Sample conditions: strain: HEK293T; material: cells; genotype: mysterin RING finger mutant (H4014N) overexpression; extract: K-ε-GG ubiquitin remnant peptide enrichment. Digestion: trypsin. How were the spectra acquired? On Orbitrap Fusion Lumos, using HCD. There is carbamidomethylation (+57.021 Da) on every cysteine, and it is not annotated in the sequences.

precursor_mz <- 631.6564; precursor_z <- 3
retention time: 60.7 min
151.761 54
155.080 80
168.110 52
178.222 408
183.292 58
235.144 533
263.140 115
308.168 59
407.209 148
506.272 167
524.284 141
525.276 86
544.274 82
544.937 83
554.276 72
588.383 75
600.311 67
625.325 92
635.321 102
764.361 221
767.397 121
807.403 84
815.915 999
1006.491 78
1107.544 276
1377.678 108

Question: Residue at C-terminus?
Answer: R, arginine.

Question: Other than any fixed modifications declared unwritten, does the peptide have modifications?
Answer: Modified: yes (a diglycine remnant of ubiquitin on K10).

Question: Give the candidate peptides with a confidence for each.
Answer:
* YVPGVGNVTK(gg)EEVTMR	high

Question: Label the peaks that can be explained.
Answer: internal PG 155.080, a2 235.144, b2 263.140, y3 407.209, y4 506.272, internal PGVGNV 524.284, y8²⁺ 554.276, y5 635.321, y6 764.361, y13²⁺ 767.397, y14-NH3²⁺ 807.403, y14²⁺ 815.915, y7 1006.491, y8 1107.544, y11 1377.678

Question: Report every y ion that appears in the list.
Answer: y3, y4, y5, y6, y7, y8, y11, y13 and y14.